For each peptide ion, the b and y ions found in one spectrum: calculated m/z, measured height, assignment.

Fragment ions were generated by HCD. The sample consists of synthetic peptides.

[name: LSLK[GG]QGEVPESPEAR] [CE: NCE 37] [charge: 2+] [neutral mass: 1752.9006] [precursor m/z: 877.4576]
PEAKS
(175.119, 18) <y1>
(201.123, 5) <b2>
(246.156, 24) <y2>
(472.251, 19) <y4>
(556.345, 7) <b4>
(559.283, 34) <y5>
(785.379, 100) <y7>
(884.447, 36) <y8>
(1013.490, 10) <y9>
(1070.511, 68) <y10>
(1198.570, 45) <y11>
(1440.708, 6) <y12>
$$$$

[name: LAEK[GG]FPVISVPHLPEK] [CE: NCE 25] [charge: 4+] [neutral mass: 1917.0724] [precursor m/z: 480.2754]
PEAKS
(147.113, 4) <y1>
(185.128, 24) <b2>
(187.108, 2) <y3++>
(278.658, 2) <b4++>
(312.179, 1) <y5++>
(314.171, 6) <b3>
(340.534, 5) <y9+++>
(352.192, 10) <b5++>
(360.706, 30) <y6++>
(373.208, 21) <y3>
(400.719, 12) <b6++>
(405.908, 100) <y11+++>
(410.240, 8) <y7++>
(450.253, 8) <b7++>
(453.756, 17) <y8++>
(454.931, 3) <y12+++>
(486.292, 9) <y4>
(510.298, 76) <y9++>
(535.643, 4) <y13+++>
(556.309, 11) <b4>
(559.832, 21) <y10++>
(578.658, 5) <y14+++>
(602.337, 13) <y15+++>
(608.358, 70) <y11++>
(623.351, 4) <y5>
(681.893, 6) <y12++>
(703.377, 46) <b5>
(720.404, 78) <y6>
(800.430, 2) <b6>
(819.472, 8) <y7>
(899.499, 8) <b7>
(906.504, 32) <y8>
(1019.588, 18) <y9>
(1118.657, 2) <y10>
$$$$

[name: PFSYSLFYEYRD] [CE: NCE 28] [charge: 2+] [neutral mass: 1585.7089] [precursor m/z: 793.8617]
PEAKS
(245.128, 54) <b2>
(290.146, 5) <y2>
(332.160, 36) <b3>
(453.209, 23) <y3>
(495.224, 8) <b4>
(582.252, 20) <y4>
(695.340, 5) <b6>
(727.343, 9) <b11++>
(745.315, 35) <y5>
(842.408, 5) <b7>
(892.384, 56) <y6>
(1005.472, 30) <b8>
(1092.500, 55) <y8>
(1255.563, 28) <y9>
(1342.595, 100) <y10>
(1489.663, 25) <y11>
$$$$

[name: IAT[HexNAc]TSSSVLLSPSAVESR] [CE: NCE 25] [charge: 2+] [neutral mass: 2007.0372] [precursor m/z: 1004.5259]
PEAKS
(185.128, 1) <b2>
(262.151, 5) <y2>
(391.194, 7) <y3>
(490.262, 4) <y4>
(561.299, 4) <y5>
(648.331, 5) <y6>
(745.384, 67) <y7>
(832.416, 100) <y8>
(945.500, 48) <y9>
(1058.584, 54) <y10>
(1157.652, 14) <y11>
(1244.684, 12) <y12>
(1331.717, 8) <y13>
(1418.749, 7) <y14>
(1519.796, 3) <y15>
$$$$

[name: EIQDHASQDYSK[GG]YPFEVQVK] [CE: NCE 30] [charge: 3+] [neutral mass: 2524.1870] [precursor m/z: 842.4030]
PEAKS
(147.113, 6) <y1>
(243.134, 3) <b2>
(246.181, 6) <y2>
(374.240, 9) <y3>
(423.740, 16) <y7++>
(473.308, 13) <y4>
(505.271, 5) <y8++>
(512.720, 4) <b9++>
(602.351, 7) <y5>
(623.278, 7) <b5>
(626.340, 2) <y9++>
(669.856, 2) <y10++>
(694.315, 11) <b6>
(749.419, 9) <y6>
(758.837, 3) <b12++>
(781.348, 6) <b7>
(840.368, 2) <b13++>
(846.472, 100) <y7>
(909.406, 6) <b8>
(1009.535, 30) <y8>
(1020.495, 2) <y16++>
(1024.433, 21) <b9>
(1078.008, 2) <y17++>
(1187.496, 13) <b10>
(1251.673, 4) <y9>
(1274.528, 12) <b11>
(1338.705, 2) <y10>
(1516.666, 1) <b12>
(1679.730, 1) <b13>
$$$$

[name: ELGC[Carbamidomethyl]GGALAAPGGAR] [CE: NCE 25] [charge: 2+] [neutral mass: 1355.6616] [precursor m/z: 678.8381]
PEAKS
(175.119, 2) <y1>
(243.134, 7) <b2>
(246.156, 1) <y2>
(300.155, 3) <b3>
(303.178, 1) <y3>
(360.199, 3) <y4>
(457.252, 100) <y5>
(460.186, 8) <b4>
(517.208, 3) <b5>
(528.289, 66) <y6>
(529.264, 5) <y12++>
(557.775, 18) <y13++>
(574.229, 3) <b6>
(599.326, 81) <y7>
(614.317, 3) <y14++>
(645.266, 13) <b7>
(712.410, 55) <y8>
(758.350, 12) <b8>
(783.447, 16) <y9>
(829.387, 11) <b9>
(840.469, 21) <y10>
(897.490, 45) <y11>
(900.424, 13) <b10>
(1057.521, 6) <y12>
(1114.542, 18) <y13>
$$$$

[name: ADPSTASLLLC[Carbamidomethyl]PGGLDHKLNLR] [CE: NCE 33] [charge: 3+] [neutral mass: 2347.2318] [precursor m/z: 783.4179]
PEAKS
(175.119, 12) <y1>
(187.071, 7) <b2>
(288.203, 4) <y2>
(390.746, 10) <y6++>
(402.246, 7) <y3>
(515.330, 11) <y4>
(543.241, 4) <b6>
(561.823, 8) <y10++>
(610.349, 75) <y11++>
(643.425, 11) <y5>
(690.364, 53) <y12++>
(746.906, 28) <y13++>
(780.484, 32) <y6>
(803.448, 29) <y14++>
(856.441, 3) <b9>
(859.990, 13) <y15++>
(895.511, 9) <y7>
(903.506, 23) <y16++>
(939.025, 16) <y17++>
(989.549, 12) <y18++>
(1033.065, 7) <y19++>
(1065.616, 6) <y9>
(1122.638, 12) <y10>
(1219.691, 100) <y11>
(1379.721, 30) <y12>
(1492.805, 15) <y13>
(1605.889, 4) <y14>
$$$$

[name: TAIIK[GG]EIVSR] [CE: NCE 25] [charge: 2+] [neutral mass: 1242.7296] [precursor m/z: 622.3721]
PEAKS
(173.092, 19) <b2>
(175.119, 7) <y1>
(262.151, 27) <y2>
(286.176, 38) <b3>
(361.219, 23) <y3>
(399.260, 12) <b4>
(423.246, 6) <y6++>
(474.303, 12) <y4>
(479.788, 50) <y7++>
(536.330, 100) <y8++>
(571.848, 8) <y9++>
(603.346, 38) <y5>
(641.398, 15) <b5>
(770.441, 6) <b6>
(845.484, 54) <y6>
(883.525, 11) <b7>
(958.568, 44) <y7>
(982.593, 13) <b8>
(1069.625, 3) <b9>
(1071.652, 13) <y8>
$$$$

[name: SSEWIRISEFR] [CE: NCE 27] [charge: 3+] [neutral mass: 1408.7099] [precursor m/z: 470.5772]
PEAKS
(175.071, 12) <b2>
(175.119, 2) <y1>
(304.114, 2) <b3>
(322.187, 12) <y2>
(380.193, 1) <b6++>
(404.227, 11) <y6++>
(451.230, 2) <y3>
(460.769, 21) <y7++>
(538.262, 5) <y4>
(553.809, 70) <y8++>
(618.330, 100) <y9++>
(651.346, 3) <y5>
(661.846, 40) <y10++>
$$$$

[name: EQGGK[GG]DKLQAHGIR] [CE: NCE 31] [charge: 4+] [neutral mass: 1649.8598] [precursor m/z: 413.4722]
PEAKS
(175.119, 8) <y1>
(241.645, 18) <y4++>
(258.108, 2) <b2>
(277.164, 7) <y5++>
(288.203, 3) <y2>
(308.191, 2) <y8+++>
(341.193, 7) <y6++>
(345.224, 37) <y3>
(346.533, 4) <y9+++>
(397.735, 11) <y7++>
(427.246, 43) <y10+++>
(446.253, 100) <y11+++>
(461.783, 12) <y8++>
(465.260, 53) <y12+++>
(482.283, 29) <y4>
(492.923, 1) <b13+++>
(507.946, 1) <y13+++>
(519.296, 24) <y9++>
(553.320, 28) <y5>
(640.365, 11) <y10++>
(668.876, 5) <y11++>
(681.379, 13) <y6>
(794.463, 5) <y7>
$$$$

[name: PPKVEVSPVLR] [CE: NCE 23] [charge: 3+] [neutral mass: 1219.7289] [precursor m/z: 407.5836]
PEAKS
(175.119, 4) <y1>
(242.666, 88) <y4++>
(276.163, 3) <b5++>
(286.182, 31) <y5++>
(288.203, 10) <y2>
(323.208, 3) <b3>
(325.697, 22) <b6++>
(369.213, 27) <b7++>
(387.271, 15) <y3>
(417.740, 7) <b8++>
(422.276, 2) <b4>
(467.274, 2) <b9++>
(484.324, 100) <y4>
(513.819, 2) <y9++>
(551.319, 8) <b5>
(562.345, 35) <y10++>
(571.356, 26) <y5>
(650.387, 9) <b6>
(670.425, 4) <y6>
(737.419, 12) <b7>
(799.467, 1) <y7>
(898.536, 3) <y8>
$$$$